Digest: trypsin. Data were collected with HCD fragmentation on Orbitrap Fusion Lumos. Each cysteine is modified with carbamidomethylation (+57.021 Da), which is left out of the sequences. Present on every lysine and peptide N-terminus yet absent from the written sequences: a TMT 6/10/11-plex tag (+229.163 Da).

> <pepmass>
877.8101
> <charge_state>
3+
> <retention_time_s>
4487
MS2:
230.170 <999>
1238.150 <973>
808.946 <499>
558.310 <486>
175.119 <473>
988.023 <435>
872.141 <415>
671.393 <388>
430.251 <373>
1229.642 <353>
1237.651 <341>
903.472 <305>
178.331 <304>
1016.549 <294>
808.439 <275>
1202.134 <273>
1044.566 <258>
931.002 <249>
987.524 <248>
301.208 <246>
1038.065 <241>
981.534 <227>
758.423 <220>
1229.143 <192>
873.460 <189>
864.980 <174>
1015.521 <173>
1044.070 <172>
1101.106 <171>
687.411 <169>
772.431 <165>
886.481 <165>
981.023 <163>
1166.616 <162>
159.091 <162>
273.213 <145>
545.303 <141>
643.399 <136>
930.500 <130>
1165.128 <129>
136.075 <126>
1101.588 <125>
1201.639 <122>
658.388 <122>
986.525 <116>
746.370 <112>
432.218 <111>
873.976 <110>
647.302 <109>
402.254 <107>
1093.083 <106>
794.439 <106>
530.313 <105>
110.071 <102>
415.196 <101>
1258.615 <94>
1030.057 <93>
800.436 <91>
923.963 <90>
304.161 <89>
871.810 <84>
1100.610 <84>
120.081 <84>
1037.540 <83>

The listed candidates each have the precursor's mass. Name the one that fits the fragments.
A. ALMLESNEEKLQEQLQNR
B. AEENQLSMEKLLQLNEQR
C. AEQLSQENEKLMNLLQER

C
Counting the matched b and y ions gives 6 for A, 8 for B and 27 for C.

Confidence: 99%
Peak assignments: {"y1 +R": 175.119, "y2 +E": 304.161, "y3 +Q": 432.218, "y4 +L": 545.303, "y5 +L": 658.388, "y6 +N": 772.431, "y7 +M": 903.472, "y8 +L": 1016.549, "y9++ +K": 687.411, "y11++ +NE": 808.946, "y14++ +SQE": 981.023, "y16++ +QL": 1101.588, "b1 +A": 301.208, "b2 +E": 430.251, "b3 +Q": 558.310, "b4 +L": 671.393, "b5 +S": 758.423, "b6 +Q": 886.481, "b7 +E": 1015.521, "b9 +NE": 1258.615, "b10++ +K": 808.439, "b11++ +L": 864.980, "b12++ +M": 930.500, "b13++ +N": 987.524, "b14++ +L": 1044.070, "b15++ +L": 1100.610, "b17++ +QE": 1229.143, "y3-NH3": 415.196, "y11-NH3++": 800.436, "y16-NH3++": 1093.083, "a1": 273.213, "a2": 402.254, "a3": 530.313, "a4": 643.399, "prec-H2O+++": 871.810, "prec-NH3+++": 872.141, "whole tag": 230.170, "b12++ 13C": 931.002, "y14++ 13C": 981.534, "b13++ 13C": 988.023, "b14++ 13C": 1044.566, "b15++ 13C": 1101.106, "b17++ 13C": 1229.642}